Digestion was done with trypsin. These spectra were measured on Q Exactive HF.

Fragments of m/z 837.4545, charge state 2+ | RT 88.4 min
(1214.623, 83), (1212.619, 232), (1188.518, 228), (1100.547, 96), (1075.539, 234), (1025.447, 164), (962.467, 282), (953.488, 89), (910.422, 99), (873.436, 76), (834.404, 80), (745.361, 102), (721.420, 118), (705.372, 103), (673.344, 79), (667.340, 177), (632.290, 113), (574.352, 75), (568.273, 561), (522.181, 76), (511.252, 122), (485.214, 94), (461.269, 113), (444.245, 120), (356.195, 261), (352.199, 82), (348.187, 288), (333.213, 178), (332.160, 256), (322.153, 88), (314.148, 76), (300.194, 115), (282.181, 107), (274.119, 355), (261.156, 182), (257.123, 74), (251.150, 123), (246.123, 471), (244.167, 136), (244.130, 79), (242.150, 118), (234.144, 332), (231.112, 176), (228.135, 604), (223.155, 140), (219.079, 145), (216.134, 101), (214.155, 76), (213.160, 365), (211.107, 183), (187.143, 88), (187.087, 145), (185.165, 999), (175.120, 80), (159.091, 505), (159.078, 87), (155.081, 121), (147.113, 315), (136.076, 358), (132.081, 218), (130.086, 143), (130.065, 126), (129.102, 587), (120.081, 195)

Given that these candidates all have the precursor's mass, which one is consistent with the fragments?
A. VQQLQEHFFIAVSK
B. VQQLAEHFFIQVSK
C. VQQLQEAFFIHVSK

B fits best.

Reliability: very high
Interpreted peaks: 120.081 (immonium F); 129.102 (y1-H2O); 130.086 (y1-NH3); 147.113 (y1); 211.107 (b2-NH3); 216.134 (y2-H2O); 228.135 (b2); 234.144 (y2); 333.213 (y3); 356.195 (b3); 444.245 (y4-NH3); 461.269 (y4); 485.214 (internal AEHF); 574.352 (y5); 721.420 (y6); 953.488 (b8); 1100.547 (b9)
Likely co-fragmented peptide: LVSWYDNEVGYSNK (2+, m/z 837.39): 213.160 (b2); 261.156 (y2); 300.194 (b3); 348.187 (y3); 511.252 (y4); 568.273 (y5); 667.340 (y6); 910.422 (y8); 1025.447 (y9); 1188.518 (y10)